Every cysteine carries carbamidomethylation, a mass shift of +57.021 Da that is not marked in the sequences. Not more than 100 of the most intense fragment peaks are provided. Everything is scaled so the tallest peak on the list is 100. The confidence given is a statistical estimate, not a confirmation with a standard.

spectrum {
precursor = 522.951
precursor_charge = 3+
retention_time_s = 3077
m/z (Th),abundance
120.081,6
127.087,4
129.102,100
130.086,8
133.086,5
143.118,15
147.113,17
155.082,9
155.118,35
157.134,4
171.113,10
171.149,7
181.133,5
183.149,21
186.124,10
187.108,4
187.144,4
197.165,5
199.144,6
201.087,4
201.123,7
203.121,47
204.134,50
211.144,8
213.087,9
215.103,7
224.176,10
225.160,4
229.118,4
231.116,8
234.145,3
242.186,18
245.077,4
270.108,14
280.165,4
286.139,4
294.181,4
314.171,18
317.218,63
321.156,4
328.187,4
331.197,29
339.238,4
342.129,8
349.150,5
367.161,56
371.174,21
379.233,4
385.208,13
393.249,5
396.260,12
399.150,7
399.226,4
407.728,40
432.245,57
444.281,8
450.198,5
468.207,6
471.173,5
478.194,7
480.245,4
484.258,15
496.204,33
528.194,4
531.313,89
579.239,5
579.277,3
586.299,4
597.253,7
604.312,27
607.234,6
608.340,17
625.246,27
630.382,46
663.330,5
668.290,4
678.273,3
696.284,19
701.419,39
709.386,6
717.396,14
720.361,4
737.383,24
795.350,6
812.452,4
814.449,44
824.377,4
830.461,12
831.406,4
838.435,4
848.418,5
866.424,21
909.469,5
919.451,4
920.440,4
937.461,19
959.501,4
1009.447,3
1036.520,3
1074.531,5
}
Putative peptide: KLPGPDEEAVVDLGK (near certain)
Modifications: none; Molecular formula: C69H115N17O24; Theoretical neutral mass: 1565.8301 Da; Explained intensity: 61%; Bond coverage: 13 of 14; Source protein: Sodium bicarbonate cotransporter 3 (SLC4A7, Q9Y6M7); Location: 9-23; Precursor neutral mass: 1565.831 Da
Fragment annotation: 129.102 [y1-H2O], 130.086 [y1-NH3], 147.113 [y1], 186.124 [y2-H2O], 187.108 [y2-NH3], 204.134 [y2], 224.176 [b2-H2O], 225.160 [b2-NH3], 242.186 [b2], 270.108 [internal GPD], 286.139 [internal DLG], 314.171 [internal VVD], 317.218 [y3], 328.187 [internal VDL], 339.238 [b3], 342.129 [internal PDE], 367.161 [internal PGPD], 379.233 [b4-NH3], 385.208 [internal AVVD], 396.260 [b4], 399.150 [internal GPDE], 399.226 [internal EAVV], 432.245 [y4], 471.173 [internal PDEE], 496.204 [internal PGPDE], 531.313 [y5], 586.299 [y11²⁺], 608.340 [b6], 625.246 [internal PGPDEE], 630.382 [y6], 663.330 [y13²⁺], 701.419 [y7], 709.386 [a7], 720.361 [b7-NH3], 737.383 [b7], 812.452 [y8-H2O], 830.461 [y8], 838.435 [a8], 848.418 [b8-H2O], 866.424 [b8], 909.469 [a9], 919.451 [b9-H2O], 920.440 [b9-NH3], 937.461 [b9], 959.501 [y9], 1074.531 [y10]

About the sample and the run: Taxon: Homo sapiens. The peptides come from proteins digested with trypsin. Method used for fragmentation: HCD.